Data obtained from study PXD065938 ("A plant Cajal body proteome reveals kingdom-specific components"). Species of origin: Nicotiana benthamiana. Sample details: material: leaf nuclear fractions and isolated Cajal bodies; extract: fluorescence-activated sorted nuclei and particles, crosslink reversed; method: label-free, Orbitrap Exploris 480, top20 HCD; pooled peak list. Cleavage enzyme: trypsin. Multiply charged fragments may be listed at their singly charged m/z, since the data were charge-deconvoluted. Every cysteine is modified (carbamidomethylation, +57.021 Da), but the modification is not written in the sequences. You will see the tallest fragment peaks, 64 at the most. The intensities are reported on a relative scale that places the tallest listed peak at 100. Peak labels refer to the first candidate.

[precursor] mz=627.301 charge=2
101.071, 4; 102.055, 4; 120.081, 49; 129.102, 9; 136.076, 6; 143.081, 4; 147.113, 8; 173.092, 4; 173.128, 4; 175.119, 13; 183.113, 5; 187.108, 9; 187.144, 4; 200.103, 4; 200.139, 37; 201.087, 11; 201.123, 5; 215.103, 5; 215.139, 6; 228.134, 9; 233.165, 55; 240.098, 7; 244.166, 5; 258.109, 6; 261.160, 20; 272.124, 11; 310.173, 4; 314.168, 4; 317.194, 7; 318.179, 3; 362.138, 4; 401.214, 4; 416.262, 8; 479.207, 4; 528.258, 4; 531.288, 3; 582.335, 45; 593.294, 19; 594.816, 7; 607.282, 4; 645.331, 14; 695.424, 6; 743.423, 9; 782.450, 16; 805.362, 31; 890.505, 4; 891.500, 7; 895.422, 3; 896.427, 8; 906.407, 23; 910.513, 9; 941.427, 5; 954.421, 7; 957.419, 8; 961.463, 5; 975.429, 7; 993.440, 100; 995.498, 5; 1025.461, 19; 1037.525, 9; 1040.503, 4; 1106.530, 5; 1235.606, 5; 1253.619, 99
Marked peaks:
mz,ion
175.12,y(1)
317.19,y(3)
416.26,y(4)
531.29,y(5)
645.33,y(6)
805.36,y(7)
906.41,y(8)
993.44,y(9)
1106.53,y(10)
261.16,b(2)
975.43,y(9)-H2O
233.17,a(2)
143.08,internal AA
173.13,internal LS-CO
183.11,internal LS-H2O
187.11,internal DV-CO
201.12,internal LS
215.10,internal DV
120.08,F immonium
Sequence: FLSTCNDVAAR
Posterior probability: 99%
Mods: only the fixed ones
Elemental formula: C52H84N16O18S
Monoisotopic mass: 1252.5870 Da
Matched intensity: 44%
Bonds covered: 9 of 10